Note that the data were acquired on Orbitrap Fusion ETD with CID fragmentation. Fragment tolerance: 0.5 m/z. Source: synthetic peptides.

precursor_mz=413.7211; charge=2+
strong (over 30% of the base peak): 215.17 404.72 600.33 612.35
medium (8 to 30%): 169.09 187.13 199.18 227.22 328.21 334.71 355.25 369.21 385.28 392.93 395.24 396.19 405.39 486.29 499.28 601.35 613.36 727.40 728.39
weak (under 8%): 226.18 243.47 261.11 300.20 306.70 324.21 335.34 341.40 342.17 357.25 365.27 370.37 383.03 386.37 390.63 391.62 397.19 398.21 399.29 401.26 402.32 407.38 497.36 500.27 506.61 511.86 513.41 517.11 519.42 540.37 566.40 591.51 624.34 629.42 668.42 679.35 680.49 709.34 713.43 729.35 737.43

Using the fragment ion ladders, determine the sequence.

A neutral mass of 825.428 Da follows from the precursor at m/z 413.7211 with charge 2+.

y series | from C-terminus | start H2O + H+ (19.018):
y2 261.11: +242.09 = tentatively E + L/I, or K/Q + N, order unknown
y3 398.21: +137.10 = H
y4 499.28: +101.07 = T
y5 612.35: +113.07 = L/I
y6 727.40: +115.05 = D
Difference between MH+ and the last y ion: 99.03 = V

Beginning at a proton (1.007), read the b ions from the N-terminus:
b2 215.17: +214.16 = tentatively D + V, or L/I + T, order unknown
b3 328.21: +113.04 = L/I
b5 566.40: +238.19 = tentatively H + T, order unknown
b6 679.35: +112.95 = L/I
Subtracting water and the last b ion from MH+: 129.07 = E

The matched peptide reads VDLTHLE and has a calculated mass of 825.423 Da. The steps do not tell L from I, so the letters chosen there are not shown by the ladders.

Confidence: 99%
Peak assignments: a2 (187.13) | b2 (215.17) | y2 (261.11) | a3 (300.20) | b3 (328.21) | y6-18^2+ (355.25) | y3 (398.21) | a4 (401.26) | prec-18^2+ (404.72) | y4 (499.28) | y4 13C (500.27) | b5 (566.40) | y5 (612.35) | y5 13C (613.36) | b6 (679.35) | b6 13C (680.49) | y6-18 (709.34) | y6 (727.40) | y6 13C (728.39)